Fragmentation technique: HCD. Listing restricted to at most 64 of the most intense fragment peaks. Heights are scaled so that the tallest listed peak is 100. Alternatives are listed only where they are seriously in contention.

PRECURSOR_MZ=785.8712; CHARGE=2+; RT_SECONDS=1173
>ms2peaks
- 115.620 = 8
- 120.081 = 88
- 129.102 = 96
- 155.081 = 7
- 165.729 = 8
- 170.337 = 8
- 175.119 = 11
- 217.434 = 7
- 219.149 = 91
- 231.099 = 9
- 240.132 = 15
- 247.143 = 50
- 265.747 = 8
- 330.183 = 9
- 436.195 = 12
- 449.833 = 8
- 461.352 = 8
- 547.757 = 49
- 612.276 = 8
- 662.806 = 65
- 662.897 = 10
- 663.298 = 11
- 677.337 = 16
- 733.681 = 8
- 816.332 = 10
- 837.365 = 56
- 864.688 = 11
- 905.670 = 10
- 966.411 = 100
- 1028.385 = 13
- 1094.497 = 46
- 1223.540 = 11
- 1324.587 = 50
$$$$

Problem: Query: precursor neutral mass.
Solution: The calculation (m/z − 1.00728) × 2 returns 1569.728 Da.

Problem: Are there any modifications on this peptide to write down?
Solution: Yes, carbamidomethylation on C7 and carbamidomethylation on C11.

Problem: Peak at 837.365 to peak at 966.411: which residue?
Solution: It works out to 129.046, which fits glutamate (E) (residue mass 129.043).

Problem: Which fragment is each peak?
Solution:
ion	m/z
y1	175.119
y3	436.195
y5	677.337
y6	837.365
y7	966.411
y8	1094.497
y8^2+	547.757
y9	1223.540
y9^2+	612.276
y10	1324.587
y10^2+	662.806
b2	247.143
b3-H2O	330.183
a2	219.149
internal TE	231.099
Imm-F	120.081

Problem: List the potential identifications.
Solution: FVTEKEC(cam)LQTC(cam)R, 99%

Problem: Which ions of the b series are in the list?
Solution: b2.

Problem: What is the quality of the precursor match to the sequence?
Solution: The error is -0.1 ppm, given a calculated m/z of 785.8713.

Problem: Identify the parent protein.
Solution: Protein AMBP (AMBP, P02760), residues 271 to 282.

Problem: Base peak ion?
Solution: m/z 966.411 is due to y7, that is, the last 7 residues (ECLQTCR), charge 1+.